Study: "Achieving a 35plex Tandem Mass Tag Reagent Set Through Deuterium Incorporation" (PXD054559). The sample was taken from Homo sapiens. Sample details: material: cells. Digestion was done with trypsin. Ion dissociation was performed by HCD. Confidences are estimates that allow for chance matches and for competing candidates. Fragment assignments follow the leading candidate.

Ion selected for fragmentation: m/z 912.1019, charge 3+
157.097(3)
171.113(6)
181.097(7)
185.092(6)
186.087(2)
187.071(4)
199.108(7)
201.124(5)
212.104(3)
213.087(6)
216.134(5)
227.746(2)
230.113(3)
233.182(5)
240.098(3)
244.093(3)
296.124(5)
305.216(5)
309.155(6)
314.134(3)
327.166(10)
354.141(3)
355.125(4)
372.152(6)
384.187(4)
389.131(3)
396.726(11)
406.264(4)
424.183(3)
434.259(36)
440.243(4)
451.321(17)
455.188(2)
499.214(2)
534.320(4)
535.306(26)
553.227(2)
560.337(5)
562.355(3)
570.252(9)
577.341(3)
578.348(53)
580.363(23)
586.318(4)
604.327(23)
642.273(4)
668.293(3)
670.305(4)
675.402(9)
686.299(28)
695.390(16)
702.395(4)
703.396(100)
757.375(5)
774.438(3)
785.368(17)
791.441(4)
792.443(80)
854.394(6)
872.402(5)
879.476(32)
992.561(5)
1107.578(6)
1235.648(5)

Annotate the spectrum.
y1 451.321, y2 580.363, y3 695.390, y4 792.443, y4 2+ 396.726, y5 879.476, y5 2+ 440.243, y6 992.561, y7 1107.578, y9 1235.648, b1 434.259, b2 535.306, b3 686.299, b4 785.368, b5 872.402, y2-H2O 562.355, y4-H2O 774.438, b3-H2O 668.293, b5-H2O 854.394, a1 406.264, a4 757.375, internal SP-CO 157.097, internal PT-CO 171.113, internal PT-H2O 181.097, internal SP 185.092, internal QG 186.087, internal GE 187.071, internal PT 199.108, internal LS 201.124, internal TQ-H2O 212.104, internal DP 213.087, internal TQ 230.113, internal GAD 244.093, internal DPT-H2O 296.124, internal PTQ-H2O 309.155, internal DPT 314.134, internal PTQ 327.166, internal QGAD 372.152, internal PTQG 384.187, internal SGED 389.131, internal PTQGAD 570.252, whole tag 305.216

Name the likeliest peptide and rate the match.
1. (+304.21)-ETC(+47.98)VSGEDPTQGADLSPDEK(+304.21) (prob. 90%)

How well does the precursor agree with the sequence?
Expected m/z 912.1001; deviation +2.0 ppm.

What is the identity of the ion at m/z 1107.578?
It is y7 at m/z 1107.578: the last 7 residues (DLSPDEK), charge 1+.

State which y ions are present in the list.
y1, y2, y3, y4, y5, y6, y7 and y9.

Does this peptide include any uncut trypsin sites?
No, none.